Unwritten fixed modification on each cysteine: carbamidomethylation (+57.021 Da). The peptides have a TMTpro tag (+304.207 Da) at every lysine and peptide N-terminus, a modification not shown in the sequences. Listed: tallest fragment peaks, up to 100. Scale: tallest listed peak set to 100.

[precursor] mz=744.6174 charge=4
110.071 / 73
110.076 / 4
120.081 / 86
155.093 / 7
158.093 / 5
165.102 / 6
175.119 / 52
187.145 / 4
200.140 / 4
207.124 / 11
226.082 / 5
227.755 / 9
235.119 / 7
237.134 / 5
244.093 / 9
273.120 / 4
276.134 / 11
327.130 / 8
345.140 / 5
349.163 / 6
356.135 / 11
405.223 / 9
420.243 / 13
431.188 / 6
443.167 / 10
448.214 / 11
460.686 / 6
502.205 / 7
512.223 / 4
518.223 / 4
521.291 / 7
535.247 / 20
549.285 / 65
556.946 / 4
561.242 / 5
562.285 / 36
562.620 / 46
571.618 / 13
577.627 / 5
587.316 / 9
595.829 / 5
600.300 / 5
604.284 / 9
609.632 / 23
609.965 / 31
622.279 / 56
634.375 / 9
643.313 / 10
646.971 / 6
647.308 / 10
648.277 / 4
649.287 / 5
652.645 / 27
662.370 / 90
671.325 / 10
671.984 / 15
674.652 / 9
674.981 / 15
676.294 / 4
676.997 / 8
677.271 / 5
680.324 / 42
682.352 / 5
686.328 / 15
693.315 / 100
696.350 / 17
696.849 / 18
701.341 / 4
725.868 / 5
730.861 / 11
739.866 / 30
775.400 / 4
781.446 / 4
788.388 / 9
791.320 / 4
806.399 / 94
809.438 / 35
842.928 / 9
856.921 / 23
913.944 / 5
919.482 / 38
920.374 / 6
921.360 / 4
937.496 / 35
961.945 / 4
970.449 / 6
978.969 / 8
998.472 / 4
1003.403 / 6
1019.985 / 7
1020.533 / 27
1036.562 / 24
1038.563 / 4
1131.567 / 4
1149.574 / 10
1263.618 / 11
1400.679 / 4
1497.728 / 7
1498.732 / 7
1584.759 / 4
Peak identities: 110.071 = imm. H; 120.081 = imm. F; 158.093 = y1-NH3; 175.119 = y1; 207.124 = internal PH-CO; 226.082 = internal NE-H2O; 235.119 = internal PH; 237.134 = internal VH; 244.093 = internal NE; 273.120 = y2-NH3; 276.134 = internal FQ; 327.130 = internal NET-H2O; 345.140 = internal NET; 349.163 = internal PHN; 356.135 = internal HW[Dioxidation]; 420.243 = b1; 431.188 = y4-NH3; 443.167 = internal HW[Dioxidation]S; 448.214 = y4; 518.223 = y5-NH3; 521.291 = a2; 535.247 = y5; 549.285 = b2; 571.618 = b11^3+; 587.316 = b7^2+; 609.632 = b12^3+; 609.965 = b12^3+ M+1; 622.279 = y6; 634.375 = a3; 647.308 = y17^3+; 652.645 = b13^3+; 662.370 = b3; 676.294 = y7-NH3; 680.324 = y18^3+; 686.328 = b14^3+; 693.315 = y7; 696.350 = b8^2+; 696.849 = b8^2+ M+1; 730.861 = b9-H2O^2+; 739.866 = b9^2+; 781.446 = a4; 788.388 = b10^2+; 806.399 = y8; 809.438 = b4; 856.921 = b11^2+; 913.944 = b12^2+; 919.482 = y9; 937.496 = b5; 970.449 = y17^2+; 1019.985 = y18^2+; 1020.533 = y10; 1036.562 = b6; 1131.567 = y11-H2O; 1149.574 = y11; 1263.618 = y12; 1400.679 = y13; 1497.728 = y14; 1498.732 = y14 M+1; 1584.759 = y15
Peptide matches:
  DEIFQVHW[Dioxidation]SPHNETILASSGTDR (confidence 90%)
PTMs: dioxidation on W8
Elemental formula: C123[13C]7H196N34[15N]2O44
Calculated mass: 2974.4382 Da
Error: +0.8 ppm
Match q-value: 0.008
Organism: Homo sapiens
Order taken from the database: G20-D22

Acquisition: Organism(s): Homo sapiens. The peptides come from proteins digested with trypsin. Fragment ions were generated by HCD.